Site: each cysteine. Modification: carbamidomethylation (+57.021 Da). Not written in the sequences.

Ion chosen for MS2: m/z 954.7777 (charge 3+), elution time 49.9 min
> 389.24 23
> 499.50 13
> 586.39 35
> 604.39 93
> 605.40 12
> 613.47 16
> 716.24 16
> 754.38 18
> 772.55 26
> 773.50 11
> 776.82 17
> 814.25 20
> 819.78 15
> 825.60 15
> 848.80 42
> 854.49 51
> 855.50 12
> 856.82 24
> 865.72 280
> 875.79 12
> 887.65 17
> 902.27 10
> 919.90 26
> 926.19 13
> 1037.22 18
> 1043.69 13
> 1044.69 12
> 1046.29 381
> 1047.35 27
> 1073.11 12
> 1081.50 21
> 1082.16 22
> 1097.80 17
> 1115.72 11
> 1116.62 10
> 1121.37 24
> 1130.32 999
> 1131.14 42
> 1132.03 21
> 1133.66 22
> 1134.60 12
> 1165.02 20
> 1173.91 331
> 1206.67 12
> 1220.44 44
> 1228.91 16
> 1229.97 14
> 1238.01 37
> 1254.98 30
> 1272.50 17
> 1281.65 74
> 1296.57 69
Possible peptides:
* [+27.9949]-SSVSQSPAPTYPSDSHYTSLEQNVPR (moderate, 75%)
Neutral mass: 2861.311 Da
Assigned peaks: 389.24 [b4], 586.39 [b6-H2O], 604.39 [b6], 605.40 [b6 M+1], 772.55 [b8], 773.50 [b8 M+1], 865.72 [y15++], 1046.29 [y18++], 1081.50 [y19++], 1121.37 [y20-H2O++], 1130.32 [y20++], 1133.66 [b11], 1134.60 [b11 M+1], 1173.91 [y21++], 1296.57 [b24++]

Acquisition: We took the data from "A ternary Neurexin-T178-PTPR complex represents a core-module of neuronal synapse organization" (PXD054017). Species in the dataset: Mus musculus and Rattus norvegicus. Brain or neuron membrane fractions solubilized in CL-91, affinity-purified, run briefly on SDS-PAGE, lanes cut in two sections, in-gel trypsin digest; nanoLC C18, acetic acid/acetonitrile gradient, Orbitrap Elite (CID top10) or Q Exactive HF-X (HCD top25), positive mode. Experimental condition: material: brain membrane fraction; treatment: affinity purification with anti-RTN4R; method: Orbitrap Elite, CID top10. enzyme=trypsin. Fragment m/z values are accurate only to about 0.5.